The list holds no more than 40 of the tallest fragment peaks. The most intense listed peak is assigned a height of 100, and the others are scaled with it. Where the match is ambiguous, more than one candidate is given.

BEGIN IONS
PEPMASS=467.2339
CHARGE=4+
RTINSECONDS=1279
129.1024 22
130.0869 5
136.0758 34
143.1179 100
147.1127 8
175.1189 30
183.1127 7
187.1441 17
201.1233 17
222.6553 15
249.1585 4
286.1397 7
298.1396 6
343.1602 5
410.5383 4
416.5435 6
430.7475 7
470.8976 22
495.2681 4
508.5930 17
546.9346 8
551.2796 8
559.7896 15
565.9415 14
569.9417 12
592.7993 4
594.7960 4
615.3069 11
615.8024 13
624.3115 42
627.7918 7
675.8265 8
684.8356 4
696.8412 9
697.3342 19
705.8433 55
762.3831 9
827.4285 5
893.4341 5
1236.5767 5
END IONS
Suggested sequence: [Carbamidomethyl]-LGDLYEEEMRELRR (confidence 0.80); alternatively LGD[Carbamidomethyl]LYEEEMRELRR (confidence 0.05)
Protein match: Vimentin (VIM, P08670); Residues: 146-159; Taxon: Homo sapiens; Observed mass: 1864.906 Da
Assigned peaks for the leading candidate: 136.0758 [Y immonium], 143.1179 [a1], 175.1189 [y1], 222.6553 [y3(2+)], 286.1397 [int. GDL], 343.1602 [b3], 416.5435 [y9(3+)], 430.7475 [y6(2+)], 470.8976 [y10(3+)], 495.2681 [y7(2+)], 508.5930 [y11(3+)], 546.9346 [y12(3+)], 551.2796 [y8-NH3(2+)], 559.7896 [y8(2+)], 565.9415 [y13(3+)], 615.3069 [y9-H2O(2+)], 615.8024 [y9-NH3(2+)], 624.3115 [y9(2+)], 696.8412 [y10-H2O(2+)], 697.3342 [y10-NH3(2+)], 705.8433 [y10(2+)], 762.3831 [y11(2+)]

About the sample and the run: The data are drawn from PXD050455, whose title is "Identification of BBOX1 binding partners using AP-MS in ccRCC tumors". The sample analysed here came from Homo sapiens. Tumor lysates were ultracentrifuged and about 60 mg protein was immunoprecipitated with HA-agarose. Eluates in 8M urea were TCA-precipitated, reduced, alkylated, trypsin-digested and C18-desalted. Technical duplicates were run on Easy nLC 1200 with Q Exactive HF. Proteolysis: trypsin. Fragmentation was carried out by HCD, with Q Exactive HF as the instrument.